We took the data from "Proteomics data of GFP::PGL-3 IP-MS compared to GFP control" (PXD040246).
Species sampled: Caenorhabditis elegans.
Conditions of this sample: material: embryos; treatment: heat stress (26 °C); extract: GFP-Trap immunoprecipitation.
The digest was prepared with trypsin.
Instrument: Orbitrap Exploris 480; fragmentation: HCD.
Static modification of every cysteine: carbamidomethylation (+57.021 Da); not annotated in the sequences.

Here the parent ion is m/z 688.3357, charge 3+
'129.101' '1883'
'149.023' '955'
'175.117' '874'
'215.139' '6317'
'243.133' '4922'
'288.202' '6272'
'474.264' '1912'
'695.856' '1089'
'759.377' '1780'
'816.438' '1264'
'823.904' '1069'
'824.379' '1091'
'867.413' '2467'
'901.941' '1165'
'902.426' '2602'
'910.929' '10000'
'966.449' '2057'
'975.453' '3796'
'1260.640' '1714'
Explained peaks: 175.12 [y1] | 288.20 [y2] | 474.26 [y4] | 1260.64 [y11] | 759.38 [y13++] | 823.90 [y14++] | 867.41 [y15++] | 910.93 [y16++] | 975.45 [y17++] | 243.13 [b2] | 966.45 [y17-H2O++] | 215.14 [a2]
Sequences that fit:
* IESSEQESNDKQTIADLR (prob. 0.99)
Modifications: none
Theoretical neutral mass: 2061.9815 Da
Precursor mass error: +1.8 ppm
Share of listed intensity explained: 81%
Organism: Caenorhabditis elegans
Residues the ladder does not order: Q6-E7, S8-I14, A15-D16